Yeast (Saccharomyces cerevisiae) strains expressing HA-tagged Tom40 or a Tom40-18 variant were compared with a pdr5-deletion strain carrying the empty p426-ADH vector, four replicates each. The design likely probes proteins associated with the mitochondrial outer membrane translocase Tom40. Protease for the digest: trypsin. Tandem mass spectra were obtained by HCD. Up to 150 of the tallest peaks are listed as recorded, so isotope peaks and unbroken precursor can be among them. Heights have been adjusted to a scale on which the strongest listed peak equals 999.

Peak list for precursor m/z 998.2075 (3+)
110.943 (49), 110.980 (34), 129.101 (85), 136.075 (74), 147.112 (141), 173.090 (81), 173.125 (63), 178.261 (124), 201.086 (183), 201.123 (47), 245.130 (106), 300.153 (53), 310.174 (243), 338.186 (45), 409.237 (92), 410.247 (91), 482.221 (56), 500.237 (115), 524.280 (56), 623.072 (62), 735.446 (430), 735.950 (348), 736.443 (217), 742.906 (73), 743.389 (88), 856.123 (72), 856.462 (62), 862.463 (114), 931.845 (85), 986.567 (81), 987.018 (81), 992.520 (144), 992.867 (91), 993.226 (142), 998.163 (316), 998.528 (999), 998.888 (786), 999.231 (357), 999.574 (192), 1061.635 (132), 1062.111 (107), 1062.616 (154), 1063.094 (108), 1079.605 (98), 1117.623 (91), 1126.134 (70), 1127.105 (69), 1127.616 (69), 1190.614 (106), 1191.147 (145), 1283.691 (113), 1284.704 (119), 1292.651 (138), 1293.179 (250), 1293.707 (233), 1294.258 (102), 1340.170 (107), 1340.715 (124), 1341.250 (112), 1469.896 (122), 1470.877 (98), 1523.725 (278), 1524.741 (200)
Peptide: EAIDAIEQPSRPTDKPLRLPLQDVYK (0.90)
Theoretical neutral mass: 2991.6029 Da
Error: -0.8 ppm
Explained intensity: 35%
Backbone bonds with an ion: 10 of 25
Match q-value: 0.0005
Precursor neutral mass: 2991.601 Da
Specificity: one end was not made by the enzyme
Interpreted peaks:
y12++	735.446
y12++ isotope	735.950
b14+	1523.725
y2+	310.174
b14+ isotope	1524.741
b2+	201.086
y18++ isotope	1062.616
precursor-NH3+++	992.520
y1+	147.112
y12+	1469.896
b5+	500.237
y7+	862.463
b23-H2O++	1283.691
y18++	1062.111
y3+	409.237
y19-NH3++	1117.623
y1-H2O+	129.101
a2+	173.090
imm(Y)	136.075
y19++	1126.134
y4+	524.280
b5-H2O+	482.221
int AID	300.153